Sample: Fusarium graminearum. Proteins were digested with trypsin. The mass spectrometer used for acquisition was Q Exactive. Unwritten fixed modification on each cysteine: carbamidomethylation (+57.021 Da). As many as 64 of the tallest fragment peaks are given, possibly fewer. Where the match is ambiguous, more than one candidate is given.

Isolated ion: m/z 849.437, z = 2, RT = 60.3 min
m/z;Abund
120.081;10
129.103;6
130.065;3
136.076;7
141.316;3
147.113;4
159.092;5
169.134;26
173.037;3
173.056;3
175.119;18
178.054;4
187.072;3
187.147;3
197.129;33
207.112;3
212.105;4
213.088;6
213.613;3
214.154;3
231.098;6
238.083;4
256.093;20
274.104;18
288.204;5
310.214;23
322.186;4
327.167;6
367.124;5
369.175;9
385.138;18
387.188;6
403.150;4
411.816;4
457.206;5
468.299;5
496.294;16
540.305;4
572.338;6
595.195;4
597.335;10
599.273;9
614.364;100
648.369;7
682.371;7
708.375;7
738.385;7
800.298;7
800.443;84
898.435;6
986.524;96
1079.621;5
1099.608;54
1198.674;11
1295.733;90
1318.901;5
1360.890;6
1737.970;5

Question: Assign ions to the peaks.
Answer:
| m/z | ion |
|---|---|
| 175.119 | y1 +R |
| 288.204 | y2 +I |
| 614.364 | y5 +PQT |
| 800.443 | y6 +W |
| 986.524 | y7 +W |
| 1099.608 | y8 +L |
| 1198.674 | y9 +V |
| 1295.733 | y10 +P |
| 648.369 | y10^2 |
| 173.056 | b2 +GD |
| 274.104 | b3 +T |
| 403.150 | b4 +E |
| 599.273 | b6 +PV |
| 898.435 | b8 +LW |
| 597.335 | y5-17 |
| 256.093 | b3-18 |
| 385.138 | b4-18 |
| 169.134 | internal PV-28 |
| 197.129 | internal PV |
| 213.088 | internal TE-18 |
| 231.098 | internal TE |
| 310.214 | internal PVL |
| 327.167 | internal PQT |
| 496.294 | internal PVLW |
| 682.371 | internal PVLWW |
| 159.092 | immonium W |

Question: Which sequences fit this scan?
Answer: GDTEPVLWWPQTIR
Confidence: very high

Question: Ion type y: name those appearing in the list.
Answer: y1, y2, y5, y6, y7, y8, y9 and y10.

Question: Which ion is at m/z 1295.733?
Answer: The annotation at m/z 1295.733 is y10, which stands for the last 10 residues (PVLWWPQTIR), charge 1+.